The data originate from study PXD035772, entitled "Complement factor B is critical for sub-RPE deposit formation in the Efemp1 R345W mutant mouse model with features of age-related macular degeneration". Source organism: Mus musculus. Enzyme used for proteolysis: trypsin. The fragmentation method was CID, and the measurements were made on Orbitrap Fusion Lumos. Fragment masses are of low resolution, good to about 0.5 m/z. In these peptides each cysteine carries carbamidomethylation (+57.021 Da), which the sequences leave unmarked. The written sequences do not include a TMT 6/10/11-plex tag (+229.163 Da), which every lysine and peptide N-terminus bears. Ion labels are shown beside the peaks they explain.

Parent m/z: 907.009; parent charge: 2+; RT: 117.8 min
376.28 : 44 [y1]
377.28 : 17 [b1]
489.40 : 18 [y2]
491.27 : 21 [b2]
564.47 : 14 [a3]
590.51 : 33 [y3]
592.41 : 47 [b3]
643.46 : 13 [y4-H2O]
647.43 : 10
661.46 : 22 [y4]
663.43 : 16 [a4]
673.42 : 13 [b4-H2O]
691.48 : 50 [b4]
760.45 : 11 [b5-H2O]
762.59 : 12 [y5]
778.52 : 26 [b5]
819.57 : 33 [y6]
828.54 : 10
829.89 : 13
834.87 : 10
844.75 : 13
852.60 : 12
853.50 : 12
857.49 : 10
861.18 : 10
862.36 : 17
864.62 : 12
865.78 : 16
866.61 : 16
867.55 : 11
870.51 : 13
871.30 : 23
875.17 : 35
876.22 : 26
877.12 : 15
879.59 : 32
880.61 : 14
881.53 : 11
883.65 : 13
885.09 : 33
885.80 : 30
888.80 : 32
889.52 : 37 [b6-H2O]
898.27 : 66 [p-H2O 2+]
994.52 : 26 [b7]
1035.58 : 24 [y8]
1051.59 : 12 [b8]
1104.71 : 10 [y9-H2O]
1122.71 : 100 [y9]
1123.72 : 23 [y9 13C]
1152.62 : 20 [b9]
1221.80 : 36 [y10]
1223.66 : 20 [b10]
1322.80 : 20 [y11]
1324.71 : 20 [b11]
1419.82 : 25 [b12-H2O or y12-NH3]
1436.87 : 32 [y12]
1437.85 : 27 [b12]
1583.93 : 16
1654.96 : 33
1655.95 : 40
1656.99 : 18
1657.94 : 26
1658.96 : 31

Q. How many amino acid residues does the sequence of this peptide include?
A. Its length is 13 residues.

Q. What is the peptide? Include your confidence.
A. FNTVSESGTATLK
Assignment confidence: 0.99

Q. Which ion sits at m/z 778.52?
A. That's b5 at m/z 778.52, in other words the first 5 residues (FNTVS), charge 1+.